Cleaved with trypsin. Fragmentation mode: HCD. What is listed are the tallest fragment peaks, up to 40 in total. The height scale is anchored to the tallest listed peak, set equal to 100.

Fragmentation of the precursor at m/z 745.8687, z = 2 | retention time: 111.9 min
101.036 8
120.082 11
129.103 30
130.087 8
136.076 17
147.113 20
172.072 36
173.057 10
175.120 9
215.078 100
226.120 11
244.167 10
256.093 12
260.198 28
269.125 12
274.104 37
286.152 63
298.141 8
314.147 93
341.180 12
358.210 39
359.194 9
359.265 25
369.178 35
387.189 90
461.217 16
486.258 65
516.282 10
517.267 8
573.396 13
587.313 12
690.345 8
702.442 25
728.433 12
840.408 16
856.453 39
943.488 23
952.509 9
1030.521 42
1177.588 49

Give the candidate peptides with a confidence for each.
1) [+43.0058]-GNVFSSPTAAGTPNK (almost certain, 99%)

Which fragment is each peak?
101.036	b1
120.082	imm. F
129.103	y1-H2O
130.087	y1-NH3
147.113	y1
215.078	b2
286.152	a3
314.147	b3
341.180	y3-NH3
358.210	y3
461.217	b4
516.282	y5
587.313	y6
856.453	y9
943.488	y10
1030.521	y11
1177.588	y12